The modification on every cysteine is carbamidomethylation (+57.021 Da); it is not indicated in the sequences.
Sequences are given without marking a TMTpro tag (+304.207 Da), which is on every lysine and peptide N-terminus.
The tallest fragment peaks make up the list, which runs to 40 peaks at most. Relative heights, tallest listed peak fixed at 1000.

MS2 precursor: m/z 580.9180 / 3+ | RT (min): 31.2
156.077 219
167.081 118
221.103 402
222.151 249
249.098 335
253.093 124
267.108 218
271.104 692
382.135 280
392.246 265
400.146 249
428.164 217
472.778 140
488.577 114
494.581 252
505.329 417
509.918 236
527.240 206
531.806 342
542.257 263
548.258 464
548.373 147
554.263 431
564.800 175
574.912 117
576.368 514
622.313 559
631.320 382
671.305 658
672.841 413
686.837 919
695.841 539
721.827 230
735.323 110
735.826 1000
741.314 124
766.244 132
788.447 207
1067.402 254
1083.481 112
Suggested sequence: SLAPDRS(+79.97)DDEHD, 0.99
Mods: phosphorylation on S7
Bond coverage: 7 of 11
Organism: Homo sapiens
Specificity: one end was not made by the enzyme
Stretches of unproven order: P4-D5, S7-D9, H11-D12
Annotation: 735.826 b10²⁺; 686.837 b10-H3PO4²⁺; 271.104 y2; 671.305 b9²⁺; 622.313 b9-H3PO4²⁺; 576.368 b3; 548.258 precursor-H3PO4³⁺; 505.329 b2; 249.098 int. EH-H2O; 382.135 y3-H2O; 392.246 b1; 1067.402 y9-H3PO4; 400.146 y3; 267.108 int. EH; 428.164 y7-H3PO4²⁺; 788.447 b5; 564.800 b8-H3PO4²⁺; 548.373 a3; 472.778 b6²⁺; 766.244 int. PDRS(+79.97)DD; 253.093 y2-H2O; 574.912 precursor-H2O³⁺

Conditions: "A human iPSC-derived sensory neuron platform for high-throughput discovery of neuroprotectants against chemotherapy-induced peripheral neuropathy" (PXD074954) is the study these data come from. The sample originates from Homo sapiens. Digestion enzyme: trypsin. Data were collected with HCD fragmentation on Orbitrap Ascend.